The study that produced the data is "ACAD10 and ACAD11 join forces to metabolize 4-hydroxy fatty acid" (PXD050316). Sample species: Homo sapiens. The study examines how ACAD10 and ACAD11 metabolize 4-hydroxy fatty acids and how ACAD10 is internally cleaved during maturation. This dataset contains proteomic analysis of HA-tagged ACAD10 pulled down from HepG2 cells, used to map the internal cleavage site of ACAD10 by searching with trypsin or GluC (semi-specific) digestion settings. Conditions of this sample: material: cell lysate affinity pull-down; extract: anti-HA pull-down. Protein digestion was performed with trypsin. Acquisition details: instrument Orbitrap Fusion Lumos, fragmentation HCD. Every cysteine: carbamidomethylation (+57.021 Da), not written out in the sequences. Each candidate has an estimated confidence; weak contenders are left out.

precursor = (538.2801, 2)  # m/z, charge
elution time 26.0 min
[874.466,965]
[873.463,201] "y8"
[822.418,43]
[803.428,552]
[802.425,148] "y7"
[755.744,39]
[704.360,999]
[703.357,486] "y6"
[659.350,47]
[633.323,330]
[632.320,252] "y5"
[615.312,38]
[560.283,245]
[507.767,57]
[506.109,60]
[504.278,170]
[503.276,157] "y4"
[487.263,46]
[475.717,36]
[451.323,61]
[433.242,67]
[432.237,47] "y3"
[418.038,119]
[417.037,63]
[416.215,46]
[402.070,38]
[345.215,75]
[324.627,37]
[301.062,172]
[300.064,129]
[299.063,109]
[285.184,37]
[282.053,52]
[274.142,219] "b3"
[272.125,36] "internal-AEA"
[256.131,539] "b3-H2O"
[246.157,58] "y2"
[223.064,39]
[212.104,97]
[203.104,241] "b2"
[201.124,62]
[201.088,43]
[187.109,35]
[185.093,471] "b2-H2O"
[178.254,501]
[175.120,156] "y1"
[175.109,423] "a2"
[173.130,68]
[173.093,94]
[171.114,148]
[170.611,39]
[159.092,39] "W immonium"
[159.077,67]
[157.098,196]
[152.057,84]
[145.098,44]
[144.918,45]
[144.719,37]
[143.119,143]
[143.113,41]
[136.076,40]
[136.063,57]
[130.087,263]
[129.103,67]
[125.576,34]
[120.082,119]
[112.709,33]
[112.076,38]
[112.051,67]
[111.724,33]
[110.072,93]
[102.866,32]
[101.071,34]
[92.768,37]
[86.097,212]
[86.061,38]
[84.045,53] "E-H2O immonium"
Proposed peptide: TTAVAEAWAR - very high, 99%
Chemical formula: C47H74N14O15 | Theoretical neutral mass: 1074.5458 Da | Cleavages seen: 8 of 9 | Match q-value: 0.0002 | Cleavage: one end was not made by the enzyme | Stretches of unproven order: none